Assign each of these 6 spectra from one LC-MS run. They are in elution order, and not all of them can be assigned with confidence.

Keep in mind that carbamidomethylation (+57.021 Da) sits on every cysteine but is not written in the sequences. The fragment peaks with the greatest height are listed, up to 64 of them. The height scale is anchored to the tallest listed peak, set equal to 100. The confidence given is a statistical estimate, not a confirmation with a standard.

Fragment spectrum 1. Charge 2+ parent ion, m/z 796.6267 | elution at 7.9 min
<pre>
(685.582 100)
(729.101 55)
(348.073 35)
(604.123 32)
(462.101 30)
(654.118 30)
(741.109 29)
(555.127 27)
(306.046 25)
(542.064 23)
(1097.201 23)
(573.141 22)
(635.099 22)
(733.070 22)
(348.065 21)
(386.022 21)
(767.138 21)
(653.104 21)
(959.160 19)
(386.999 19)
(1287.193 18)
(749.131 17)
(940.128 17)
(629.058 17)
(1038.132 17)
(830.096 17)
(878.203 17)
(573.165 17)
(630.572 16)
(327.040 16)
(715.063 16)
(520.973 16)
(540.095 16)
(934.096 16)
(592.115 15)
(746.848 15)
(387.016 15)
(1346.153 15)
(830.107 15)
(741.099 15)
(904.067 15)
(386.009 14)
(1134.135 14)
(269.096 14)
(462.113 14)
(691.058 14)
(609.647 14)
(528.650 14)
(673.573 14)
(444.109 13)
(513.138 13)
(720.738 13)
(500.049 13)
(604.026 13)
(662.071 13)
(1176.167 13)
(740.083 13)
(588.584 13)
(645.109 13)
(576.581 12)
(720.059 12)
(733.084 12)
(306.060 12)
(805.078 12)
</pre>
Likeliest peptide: unidentified

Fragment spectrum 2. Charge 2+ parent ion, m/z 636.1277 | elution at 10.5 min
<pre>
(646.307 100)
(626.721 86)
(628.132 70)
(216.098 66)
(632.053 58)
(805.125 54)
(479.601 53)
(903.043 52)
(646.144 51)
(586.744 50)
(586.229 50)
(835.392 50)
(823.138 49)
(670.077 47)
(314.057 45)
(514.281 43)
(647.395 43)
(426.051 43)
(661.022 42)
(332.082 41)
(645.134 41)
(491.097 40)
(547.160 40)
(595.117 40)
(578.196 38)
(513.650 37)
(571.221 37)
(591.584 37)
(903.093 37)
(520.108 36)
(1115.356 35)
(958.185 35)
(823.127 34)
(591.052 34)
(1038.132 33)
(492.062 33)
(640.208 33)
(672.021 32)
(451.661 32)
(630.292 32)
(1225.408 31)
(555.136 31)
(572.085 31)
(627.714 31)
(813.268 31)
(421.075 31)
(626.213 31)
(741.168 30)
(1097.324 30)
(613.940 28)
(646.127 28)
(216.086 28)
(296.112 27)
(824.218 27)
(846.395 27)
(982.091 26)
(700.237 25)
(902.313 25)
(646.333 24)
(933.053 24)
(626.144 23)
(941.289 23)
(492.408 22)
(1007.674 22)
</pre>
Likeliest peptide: none found

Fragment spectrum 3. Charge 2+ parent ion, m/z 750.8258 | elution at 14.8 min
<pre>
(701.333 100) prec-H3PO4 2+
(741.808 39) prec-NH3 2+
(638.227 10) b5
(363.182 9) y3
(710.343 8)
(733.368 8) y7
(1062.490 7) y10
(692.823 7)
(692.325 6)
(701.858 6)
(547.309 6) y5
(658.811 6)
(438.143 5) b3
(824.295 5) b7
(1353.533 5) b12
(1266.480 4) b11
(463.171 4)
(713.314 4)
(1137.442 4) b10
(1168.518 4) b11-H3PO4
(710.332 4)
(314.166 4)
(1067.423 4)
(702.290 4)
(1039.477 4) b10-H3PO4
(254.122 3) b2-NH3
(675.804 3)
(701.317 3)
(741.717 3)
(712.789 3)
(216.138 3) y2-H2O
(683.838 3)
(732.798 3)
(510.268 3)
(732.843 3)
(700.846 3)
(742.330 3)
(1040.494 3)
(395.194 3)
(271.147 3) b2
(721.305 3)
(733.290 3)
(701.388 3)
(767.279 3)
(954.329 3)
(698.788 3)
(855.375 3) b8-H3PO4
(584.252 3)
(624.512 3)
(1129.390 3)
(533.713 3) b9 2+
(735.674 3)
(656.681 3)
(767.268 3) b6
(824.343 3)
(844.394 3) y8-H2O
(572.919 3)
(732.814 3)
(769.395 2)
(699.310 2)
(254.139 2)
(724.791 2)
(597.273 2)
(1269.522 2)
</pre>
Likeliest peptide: NRS(ph)AEEGELAESK selected as M+1, probability 90%

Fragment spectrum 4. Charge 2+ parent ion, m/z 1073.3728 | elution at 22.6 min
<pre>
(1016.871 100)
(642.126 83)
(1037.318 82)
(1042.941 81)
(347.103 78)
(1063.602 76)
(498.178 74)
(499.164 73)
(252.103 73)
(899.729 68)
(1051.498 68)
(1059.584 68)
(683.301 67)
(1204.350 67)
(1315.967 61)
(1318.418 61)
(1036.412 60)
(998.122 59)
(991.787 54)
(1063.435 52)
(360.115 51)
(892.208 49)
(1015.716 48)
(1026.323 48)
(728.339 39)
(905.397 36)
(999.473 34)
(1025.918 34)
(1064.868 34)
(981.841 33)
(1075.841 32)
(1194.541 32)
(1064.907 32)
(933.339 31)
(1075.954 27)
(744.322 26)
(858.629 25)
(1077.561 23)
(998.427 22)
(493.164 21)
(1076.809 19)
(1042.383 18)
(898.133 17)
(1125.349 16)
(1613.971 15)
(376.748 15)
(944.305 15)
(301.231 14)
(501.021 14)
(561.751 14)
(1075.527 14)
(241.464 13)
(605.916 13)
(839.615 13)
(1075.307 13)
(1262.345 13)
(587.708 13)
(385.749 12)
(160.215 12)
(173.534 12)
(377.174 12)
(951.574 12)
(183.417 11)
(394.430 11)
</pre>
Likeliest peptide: unknown

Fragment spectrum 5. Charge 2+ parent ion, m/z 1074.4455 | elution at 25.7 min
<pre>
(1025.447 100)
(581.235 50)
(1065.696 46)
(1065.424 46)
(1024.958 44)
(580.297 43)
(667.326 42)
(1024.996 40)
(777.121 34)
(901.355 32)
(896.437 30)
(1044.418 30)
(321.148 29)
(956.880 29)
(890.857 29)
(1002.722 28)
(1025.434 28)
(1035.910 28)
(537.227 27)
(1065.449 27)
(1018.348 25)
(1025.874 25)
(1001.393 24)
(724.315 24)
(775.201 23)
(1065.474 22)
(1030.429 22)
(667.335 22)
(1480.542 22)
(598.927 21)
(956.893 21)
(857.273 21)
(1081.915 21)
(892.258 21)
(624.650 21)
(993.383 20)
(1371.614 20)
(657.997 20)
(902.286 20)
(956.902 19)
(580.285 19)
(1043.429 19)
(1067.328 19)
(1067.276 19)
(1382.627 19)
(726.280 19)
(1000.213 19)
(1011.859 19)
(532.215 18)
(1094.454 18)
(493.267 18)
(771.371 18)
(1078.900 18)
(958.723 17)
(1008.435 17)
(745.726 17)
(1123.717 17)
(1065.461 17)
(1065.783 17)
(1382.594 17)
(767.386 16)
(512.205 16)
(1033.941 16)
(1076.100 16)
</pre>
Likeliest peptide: unidentified

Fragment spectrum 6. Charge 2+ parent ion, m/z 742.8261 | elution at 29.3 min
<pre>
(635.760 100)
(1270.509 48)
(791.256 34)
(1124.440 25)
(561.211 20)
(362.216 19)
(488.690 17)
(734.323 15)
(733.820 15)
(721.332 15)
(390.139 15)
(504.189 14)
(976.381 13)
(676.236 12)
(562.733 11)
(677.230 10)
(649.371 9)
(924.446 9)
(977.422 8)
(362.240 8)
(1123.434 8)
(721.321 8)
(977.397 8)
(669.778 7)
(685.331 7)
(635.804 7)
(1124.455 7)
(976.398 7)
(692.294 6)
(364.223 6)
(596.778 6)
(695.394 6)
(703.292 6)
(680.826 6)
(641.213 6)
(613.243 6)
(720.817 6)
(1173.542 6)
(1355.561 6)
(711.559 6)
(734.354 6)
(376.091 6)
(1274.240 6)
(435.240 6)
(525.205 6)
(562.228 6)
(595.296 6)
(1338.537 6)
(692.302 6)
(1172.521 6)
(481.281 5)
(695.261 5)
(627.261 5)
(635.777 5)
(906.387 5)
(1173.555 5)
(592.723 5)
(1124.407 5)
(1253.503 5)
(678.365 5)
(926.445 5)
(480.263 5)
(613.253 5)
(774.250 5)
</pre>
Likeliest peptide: no reliable match

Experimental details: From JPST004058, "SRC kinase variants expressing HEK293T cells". Material from Homo sapiens was analysed. Protein cleavage by trypsin.